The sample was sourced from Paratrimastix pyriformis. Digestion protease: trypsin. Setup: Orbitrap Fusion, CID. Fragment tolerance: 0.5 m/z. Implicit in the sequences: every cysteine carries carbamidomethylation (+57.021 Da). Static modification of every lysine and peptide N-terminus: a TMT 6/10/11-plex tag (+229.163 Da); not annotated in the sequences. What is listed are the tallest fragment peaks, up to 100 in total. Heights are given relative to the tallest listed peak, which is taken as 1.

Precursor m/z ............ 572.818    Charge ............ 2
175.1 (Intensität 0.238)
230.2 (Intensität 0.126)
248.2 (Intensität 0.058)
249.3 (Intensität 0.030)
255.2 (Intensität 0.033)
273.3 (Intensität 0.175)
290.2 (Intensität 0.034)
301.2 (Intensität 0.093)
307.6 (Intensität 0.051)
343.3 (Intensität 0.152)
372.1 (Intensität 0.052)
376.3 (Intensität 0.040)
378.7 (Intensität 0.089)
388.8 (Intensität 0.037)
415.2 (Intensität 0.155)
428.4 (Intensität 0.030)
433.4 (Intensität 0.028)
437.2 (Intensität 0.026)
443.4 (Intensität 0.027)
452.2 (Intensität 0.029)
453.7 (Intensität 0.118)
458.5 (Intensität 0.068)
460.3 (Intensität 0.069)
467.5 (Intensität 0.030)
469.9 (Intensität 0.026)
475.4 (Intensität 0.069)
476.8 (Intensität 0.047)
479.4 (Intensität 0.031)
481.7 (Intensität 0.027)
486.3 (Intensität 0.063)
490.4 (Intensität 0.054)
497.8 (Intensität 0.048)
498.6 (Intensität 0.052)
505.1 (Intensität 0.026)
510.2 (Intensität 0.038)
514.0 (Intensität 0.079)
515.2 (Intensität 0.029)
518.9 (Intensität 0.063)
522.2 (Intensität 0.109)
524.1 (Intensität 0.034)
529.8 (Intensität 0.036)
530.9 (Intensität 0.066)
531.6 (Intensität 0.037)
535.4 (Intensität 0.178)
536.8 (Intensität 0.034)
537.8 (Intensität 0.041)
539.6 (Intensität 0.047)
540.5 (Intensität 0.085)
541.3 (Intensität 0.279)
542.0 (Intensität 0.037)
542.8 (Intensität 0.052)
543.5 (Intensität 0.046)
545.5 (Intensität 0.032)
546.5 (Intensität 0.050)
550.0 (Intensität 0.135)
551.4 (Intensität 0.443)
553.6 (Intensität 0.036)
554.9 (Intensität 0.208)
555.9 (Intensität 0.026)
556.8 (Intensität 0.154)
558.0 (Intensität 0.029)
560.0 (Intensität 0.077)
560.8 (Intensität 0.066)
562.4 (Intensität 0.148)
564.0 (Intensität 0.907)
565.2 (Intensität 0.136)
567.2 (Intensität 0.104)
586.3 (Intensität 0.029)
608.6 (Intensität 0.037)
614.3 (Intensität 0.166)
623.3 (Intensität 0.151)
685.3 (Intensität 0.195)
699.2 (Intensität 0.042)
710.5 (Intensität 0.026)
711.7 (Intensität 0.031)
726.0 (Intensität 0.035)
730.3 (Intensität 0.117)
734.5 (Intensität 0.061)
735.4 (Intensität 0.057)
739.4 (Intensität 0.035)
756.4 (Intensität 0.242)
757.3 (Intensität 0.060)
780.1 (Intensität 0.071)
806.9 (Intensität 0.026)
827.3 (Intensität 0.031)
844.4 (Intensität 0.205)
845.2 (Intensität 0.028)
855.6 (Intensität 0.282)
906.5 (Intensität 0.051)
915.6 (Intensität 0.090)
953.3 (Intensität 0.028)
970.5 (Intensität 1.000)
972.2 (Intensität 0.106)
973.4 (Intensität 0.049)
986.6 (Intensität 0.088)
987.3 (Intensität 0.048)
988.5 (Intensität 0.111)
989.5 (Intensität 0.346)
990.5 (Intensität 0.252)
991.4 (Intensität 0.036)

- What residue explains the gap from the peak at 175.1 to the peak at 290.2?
  A residue mass of 115.0, that of aspartate (D), matches the observed gap of 115.1.

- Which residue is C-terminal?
  Arginine, written R.

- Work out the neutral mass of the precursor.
  Subtract 1.00728 from the m/z and multiply the result by 2: 1143.621 Da.

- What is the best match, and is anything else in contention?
  #1 ANAQAAVDR - high, 99%

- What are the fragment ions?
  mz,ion
970.5,b8
564.0,p-H2O^2
855.6,b7
756.4,b6
175.1,y1
844.4,y8
685.3,b5
614.3,b4
415.2,b2
730.3,y7
301.2,b1
460.3,y4
486.3,b3
757.3,b6 13C
739.4,b6-NH3
290.2,y2
845.2,y8 13C